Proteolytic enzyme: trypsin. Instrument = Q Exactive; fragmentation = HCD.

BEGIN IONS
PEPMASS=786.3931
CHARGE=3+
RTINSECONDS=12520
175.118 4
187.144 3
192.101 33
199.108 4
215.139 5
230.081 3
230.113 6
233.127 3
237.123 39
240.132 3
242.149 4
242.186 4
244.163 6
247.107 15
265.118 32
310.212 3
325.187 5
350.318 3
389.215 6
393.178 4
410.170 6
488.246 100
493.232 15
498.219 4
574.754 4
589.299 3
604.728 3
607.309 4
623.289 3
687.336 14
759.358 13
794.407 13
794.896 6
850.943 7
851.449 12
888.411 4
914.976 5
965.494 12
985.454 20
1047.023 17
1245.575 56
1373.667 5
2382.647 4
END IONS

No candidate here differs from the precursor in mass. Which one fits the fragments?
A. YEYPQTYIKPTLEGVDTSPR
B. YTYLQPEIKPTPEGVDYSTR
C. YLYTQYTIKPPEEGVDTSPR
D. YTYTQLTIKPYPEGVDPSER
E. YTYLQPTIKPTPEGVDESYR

Candidate D: YTYTQLTIKPYPEGVDPSER.

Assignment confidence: 99%
Fragment assignments:
175.118,y1
488.246,y4
759.358,y7
888.411,y8
985.454,y9
493.232,y9^2
1245.575,y11
623.289,y11^2
1373.667,y12
687.336,y12^2
794.407,y14^2
850.943,y15^2
914.976,y16^2
965.494,y17^2
1047.023,y18^2
265.118,b2
247.107,b2-H2O
410.170,b3-H2O
237.123,a2
187.144,int. LT-CO
215.139,int. LT
230.113,int. TQ
242.149,int. QL
242.186,int. IK
389.215,int. KPY
393.178,int. YTQ
498.219,int. PEGVD
851.449,y15^2+i